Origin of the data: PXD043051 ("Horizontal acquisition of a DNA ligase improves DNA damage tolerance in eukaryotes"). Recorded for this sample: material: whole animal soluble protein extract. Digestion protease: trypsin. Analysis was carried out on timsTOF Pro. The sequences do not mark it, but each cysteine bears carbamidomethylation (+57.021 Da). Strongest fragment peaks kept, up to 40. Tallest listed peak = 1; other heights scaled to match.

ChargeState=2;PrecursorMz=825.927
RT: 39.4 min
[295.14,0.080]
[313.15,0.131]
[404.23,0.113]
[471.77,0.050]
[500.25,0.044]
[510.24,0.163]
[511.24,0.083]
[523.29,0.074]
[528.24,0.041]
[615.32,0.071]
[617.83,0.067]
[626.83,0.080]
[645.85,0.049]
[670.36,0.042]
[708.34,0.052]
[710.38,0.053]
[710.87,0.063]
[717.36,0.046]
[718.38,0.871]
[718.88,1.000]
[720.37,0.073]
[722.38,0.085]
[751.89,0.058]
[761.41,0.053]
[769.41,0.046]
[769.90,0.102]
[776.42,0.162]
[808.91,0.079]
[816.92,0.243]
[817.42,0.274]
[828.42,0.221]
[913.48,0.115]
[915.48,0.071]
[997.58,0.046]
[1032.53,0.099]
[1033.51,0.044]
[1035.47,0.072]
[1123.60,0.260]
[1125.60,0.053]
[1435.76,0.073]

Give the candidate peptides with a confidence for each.
NTPSQPIHCIVWAK
P(correct): 99%
Also possible: none in contention

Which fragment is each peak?
295.14 b3-H2O; 313.15 b3; 404.23 y3; 500.25 a5; 510.24 b5-H2O; 523.29 int PSQPI; 528.24 b5; 615.32 b11-H2O 2+; 617.83 y10-NH3 2+; 708.34 b12-H2O 2+; 717.36 b12 2+; 718.38 y12 2+; 718.88 y12 2+ isotope; 720.37 b7-H2O; 776.42 y6; 816.92 precursor-H2O 2+; 817.42 precursor-NH3 2+; 913.48 y7; 1035.47 b9; 1123.60 y9; 1435.76 y12

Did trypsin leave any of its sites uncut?
It has none.